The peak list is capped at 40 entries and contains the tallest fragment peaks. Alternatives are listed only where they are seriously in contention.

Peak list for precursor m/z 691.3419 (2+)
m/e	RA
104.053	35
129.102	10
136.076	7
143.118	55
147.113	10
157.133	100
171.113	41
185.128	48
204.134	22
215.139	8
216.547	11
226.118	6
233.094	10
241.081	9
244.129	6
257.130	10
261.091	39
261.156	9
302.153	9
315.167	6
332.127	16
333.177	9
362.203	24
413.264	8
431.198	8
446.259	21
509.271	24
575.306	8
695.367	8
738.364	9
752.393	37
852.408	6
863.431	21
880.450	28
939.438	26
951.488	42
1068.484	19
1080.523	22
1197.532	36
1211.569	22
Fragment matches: y1 +K = 147.113; y2 +N = 261.156; y3 +T = 362.203; y4 +F = 509.271; y6 +SV = 695.367; y7 +G = 752.393; y8 +Q = 880.450; y9 +A = 951.488; y10 +E = 1080.523; y11 +M = 1211.569; b2 +AV = 171.113; b3 +M = 302.153; b4 +E = 431.198; y1-H2O = 129.102; y2-NH3 = 244.129; y8-NH3 = 863.431; a2 = 143.118; int(ME-CO) = 233.094; int(ME) = 261.091; int(MEA) = 332.127; imm. M = 104.053
Peptide: AVMEAQGSVFTNK (99%)
Calculated monoisotopic mass: 1380.6708 Da
Cleavages seen: 10 of 12
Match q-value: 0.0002
Measured neutral mass: 1380.669 Da
Stretches of unproven order: A1-V2, S8-V9
Likely interfering peptide: ALEESNYELEGK (2+, m/z 691.33): b2 = 185.128; y2 = 204.134; y3 = 333.177; y4 = 446.259; y5 = 575.306; y6 = 738.364; y7 = 852.408; y8 = 939.438; y9 = 1068.484; y10 = 1197.532

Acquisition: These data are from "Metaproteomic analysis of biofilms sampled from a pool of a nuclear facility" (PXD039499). Bead-beating extraction, short SDS-PAGE band, reduction and alkylation, trypsin digestion; nanoLC on C18, 60 min gradient, Q Exactive HF data-dependent top20. Conditions of this sample: organism: biofilm bacterial community (Sphingomonas, Caulobacter, Acidovorax); material: biofilm scraped from pool wall; setting: storage pool for radioactive materials in a nuclear facility. Peptides were generated by digestion with trypsin. Instrument = Q Exactive HF.